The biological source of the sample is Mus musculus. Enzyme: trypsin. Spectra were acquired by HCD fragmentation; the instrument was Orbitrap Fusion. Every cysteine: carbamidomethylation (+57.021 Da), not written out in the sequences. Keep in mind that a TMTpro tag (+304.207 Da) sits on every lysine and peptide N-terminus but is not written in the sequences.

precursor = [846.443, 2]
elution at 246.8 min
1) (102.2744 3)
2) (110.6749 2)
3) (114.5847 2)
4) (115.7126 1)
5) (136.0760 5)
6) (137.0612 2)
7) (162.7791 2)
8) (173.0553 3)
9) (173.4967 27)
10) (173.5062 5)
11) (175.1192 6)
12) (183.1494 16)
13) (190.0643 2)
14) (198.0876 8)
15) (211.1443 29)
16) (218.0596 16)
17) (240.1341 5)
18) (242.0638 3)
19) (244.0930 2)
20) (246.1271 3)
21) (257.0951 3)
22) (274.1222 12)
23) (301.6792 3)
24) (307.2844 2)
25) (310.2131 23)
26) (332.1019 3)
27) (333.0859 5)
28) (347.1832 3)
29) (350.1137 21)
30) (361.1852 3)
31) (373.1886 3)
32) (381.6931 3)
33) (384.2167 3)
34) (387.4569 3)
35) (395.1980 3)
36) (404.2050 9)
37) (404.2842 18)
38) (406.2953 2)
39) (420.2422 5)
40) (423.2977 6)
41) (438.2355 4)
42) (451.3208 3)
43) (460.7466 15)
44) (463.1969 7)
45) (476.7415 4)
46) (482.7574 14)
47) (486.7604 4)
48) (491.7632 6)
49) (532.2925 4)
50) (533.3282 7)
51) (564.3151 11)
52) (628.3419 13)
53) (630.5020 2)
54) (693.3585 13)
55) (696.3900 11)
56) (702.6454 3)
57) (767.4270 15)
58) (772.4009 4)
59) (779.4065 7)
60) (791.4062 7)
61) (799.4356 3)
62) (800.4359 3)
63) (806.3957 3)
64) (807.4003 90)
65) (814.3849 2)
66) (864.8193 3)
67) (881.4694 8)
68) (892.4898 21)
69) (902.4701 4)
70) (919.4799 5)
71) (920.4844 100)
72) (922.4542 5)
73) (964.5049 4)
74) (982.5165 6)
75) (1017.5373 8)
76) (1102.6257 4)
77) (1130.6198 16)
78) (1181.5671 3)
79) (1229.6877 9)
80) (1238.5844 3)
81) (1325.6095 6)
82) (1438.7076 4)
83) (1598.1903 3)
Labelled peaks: y3 (350.1137), y4 (463.1969), y7 (772.4009), b1 (404.2842), b2 (564.3151), b3 (693.3585), b4 (807.4003), b5 (920.4844), b6 (1017.5373), b7 (1130.6198), b8 (1229.6877), y2-NH3 (173.0553), y3-H2O (332.1019), y3-NH3 (333.0859), b5-H2O (902.4701), a4 (779.4065), a5 (892.4898), a7 (1102.6257), internal IP-CO (183.1494), internal CG-CO (190.0643), internal IP (211.1443), internal CG (218.0596), internal EN (244.0930), internal LC-CO (246.1271), internal LC (274.1222), internal PIV (310.2131), internal VLC (373.1886), internal IPIV (423.2977)
Matches: {"VCENIPIVLCGN": 0.99}
Mods: only the fixed ones
Elemental formula: C66[13C]7H123N17[15N]2O22S2
Bonds covered: 9 of 11
Measured neutral mass: 1690.871 Da